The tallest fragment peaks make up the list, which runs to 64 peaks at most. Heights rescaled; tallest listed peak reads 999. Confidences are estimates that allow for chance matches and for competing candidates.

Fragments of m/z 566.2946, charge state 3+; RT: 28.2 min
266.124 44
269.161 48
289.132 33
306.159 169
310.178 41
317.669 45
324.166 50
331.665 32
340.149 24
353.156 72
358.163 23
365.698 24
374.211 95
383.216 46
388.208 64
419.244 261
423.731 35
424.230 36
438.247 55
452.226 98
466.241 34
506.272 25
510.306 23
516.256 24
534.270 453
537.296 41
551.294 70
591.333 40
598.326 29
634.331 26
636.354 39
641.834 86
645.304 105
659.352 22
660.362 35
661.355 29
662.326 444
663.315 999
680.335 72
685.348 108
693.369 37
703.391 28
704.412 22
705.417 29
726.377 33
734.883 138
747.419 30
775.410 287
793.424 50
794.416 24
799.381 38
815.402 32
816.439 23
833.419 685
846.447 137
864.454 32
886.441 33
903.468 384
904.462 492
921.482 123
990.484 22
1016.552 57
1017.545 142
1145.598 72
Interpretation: EVVSHQLAGIEDLMR
Assignment confidence: 99%
Mods: none
Precursor mass error: +0.3 ppm
Intensity explained: 86%
Source protein: Conserved domain protein (MXAN_5701, Q1D0I4)
Peak identities: 306.16: y2, 419.24: y3, 534.27: y4, 663.32: y5, 833.42: y7, 904.46: y8, 1017.55: y9, 1145.60: y10, 641.83: y11++, 685.35: y12++, 734.88: y13++, 680.34: b6, 793.42: b7, 864.45: b8, 921.48: b9, 289.13: y2-NH3, 516.26: y4-H2O, 645.30: y5-H2O, 815.40: y7-H2O, 886.44: y8-H2O, 726.38: y13-NH3++, 310.18: b3-H2O, 662.33: b6-H2O, 331.67: b6-H2O++, 775.41: b7-H2O, 388.21: b7-H2O++, 846.45: b8-H2O, 423.73: b8-H2O++, 903.47: b9-H2O, 1016.55: b10-H2O, 266.12: internal HQ, 324.17: internal VSH, 340.15: internal IED-H2O, 353.16: internal SHQ, 358.16: internal IED, 452.23: internal VSHQ, 466.24: internal SHQL, 424.23: b8-H2O++ isotope

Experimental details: Source organism: Myxococcus xanthus DK 1622. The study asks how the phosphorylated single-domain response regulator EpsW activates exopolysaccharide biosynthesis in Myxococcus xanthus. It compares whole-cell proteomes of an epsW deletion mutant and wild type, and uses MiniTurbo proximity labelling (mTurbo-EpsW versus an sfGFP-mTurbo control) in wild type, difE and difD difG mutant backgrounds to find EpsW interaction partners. The sample: strain: DK1622 background; material: cells. Proteins were subjected to digestion with trypsin. The fragmentation method was HCD, and the measurements were made on Orbitrap Exploris 480.